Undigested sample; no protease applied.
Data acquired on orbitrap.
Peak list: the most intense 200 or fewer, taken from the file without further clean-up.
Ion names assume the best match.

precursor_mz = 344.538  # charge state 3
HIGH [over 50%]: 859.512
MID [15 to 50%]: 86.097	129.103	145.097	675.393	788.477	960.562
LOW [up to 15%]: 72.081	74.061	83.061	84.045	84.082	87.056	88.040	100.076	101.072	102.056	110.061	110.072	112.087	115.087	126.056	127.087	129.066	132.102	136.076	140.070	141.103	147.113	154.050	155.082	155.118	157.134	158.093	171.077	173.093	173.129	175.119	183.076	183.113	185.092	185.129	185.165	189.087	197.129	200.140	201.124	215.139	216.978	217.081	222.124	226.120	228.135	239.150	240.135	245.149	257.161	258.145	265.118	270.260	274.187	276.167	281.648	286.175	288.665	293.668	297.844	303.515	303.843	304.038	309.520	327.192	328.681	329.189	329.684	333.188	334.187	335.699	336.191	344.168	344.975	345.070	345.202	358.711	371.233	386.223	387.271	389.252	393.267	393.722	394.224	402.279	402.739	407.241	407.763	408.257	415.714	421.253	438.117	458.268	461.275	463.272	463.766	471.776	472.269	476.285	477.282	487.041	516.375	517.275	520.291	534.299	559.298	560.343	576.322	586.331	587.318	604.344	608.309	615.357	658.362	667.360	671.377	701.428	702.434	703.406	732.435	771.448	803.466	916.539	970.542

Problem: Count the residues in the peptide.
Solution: 10 residues.

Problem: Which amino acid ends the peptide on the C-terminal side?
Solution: Arginine [R].

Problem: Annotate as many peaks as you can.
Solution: y1 175.119 | y3 333.188 | y4^2 245.149 | y5 576.322 | y5^2 288.665 | y6 675.393 | y7 788.477 | y8 859.512 | y9 960.562 | b2 173.093 | y1-17 158.093 | y4-17 472.269 | y5-17 559.298 | y6-17 658.362 | y7-17 771.448 | y8-18^2 421.253 | y9-18^2 471.776 | b2-18 155.082 | b3-18 226.120 | a2 145.097 | internal AL-28 157.134 | internal AL 185.129 | internal TAL 286.175 | V immonium 72.081 | T immonium 74.061 | L/I immonium 86.097 | R-17 immonium 112.087

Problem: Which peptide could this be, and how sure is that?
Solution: ATALVSRTGR
Reliability: high

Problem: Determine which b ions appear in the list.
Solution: b2.

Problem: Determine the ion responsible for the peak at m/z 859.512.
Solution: The ion at m/z 859.512 is y8, corresponding to the last 8 residues (ALVSRTGR), charge 1+.

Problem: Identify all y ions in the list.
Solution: y1, y3, y4, y5, y6, y7, y8 and y9.

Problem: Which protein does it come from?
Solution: Transcriptional repressor p66-alpha (GATAD2A, Q86YP4), residues 557 to 566.